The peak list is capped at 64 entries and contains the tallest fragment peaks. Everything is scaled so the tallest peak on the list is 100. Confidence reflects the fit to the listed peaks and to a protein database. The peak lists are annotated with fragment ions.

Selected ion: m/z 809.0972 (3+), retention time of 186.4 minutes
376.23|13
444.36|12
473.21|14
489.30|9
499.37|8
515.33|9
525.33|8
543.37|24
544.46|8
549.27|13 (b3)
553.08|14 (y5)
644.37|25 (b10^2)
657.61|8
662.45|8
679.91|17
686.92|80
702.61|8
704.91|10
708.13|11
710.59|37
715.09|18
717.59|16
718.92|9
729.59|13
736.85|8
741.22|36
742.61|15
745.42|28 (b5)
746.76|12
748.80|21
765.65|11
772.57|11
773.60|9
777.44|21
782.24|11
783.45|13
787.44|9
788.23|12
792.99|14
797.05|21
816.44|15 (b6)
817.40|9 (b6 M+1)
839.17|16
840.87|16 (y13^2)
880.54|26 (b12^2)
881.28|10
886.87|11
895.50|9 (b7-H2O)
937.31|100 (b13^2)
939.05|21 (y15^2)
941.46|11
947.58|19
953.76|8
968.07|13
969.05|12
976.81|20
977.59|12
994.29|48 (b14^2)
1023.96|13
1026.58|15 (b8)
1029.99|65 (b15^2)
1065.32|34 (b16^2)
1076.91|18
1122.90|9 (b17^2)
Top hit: (tmt)-GYVPVAPIC(cam)TDK(tmt)INAADY [high]
Calculated mass: 2424.2765 Da
Intensity explained: 38%
Backbone bonds with an ion: 11 of 17

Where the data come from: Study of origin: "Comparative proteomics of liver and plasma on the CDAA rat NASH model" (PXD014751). Source organism: Rattus norvegicus. Conditions of this sample: strain: Han Wistar (RjHan:WI); time: 12 weeks on diet; diet: CDAA and CSAA animals mixed in one TMT plex. Proteins were subjected to digestion with trypsin. Instrument: Orbitrap Fusion Lumos, CID. Low-resolution MS/MS; allow 0.5 m/z on fragment masses.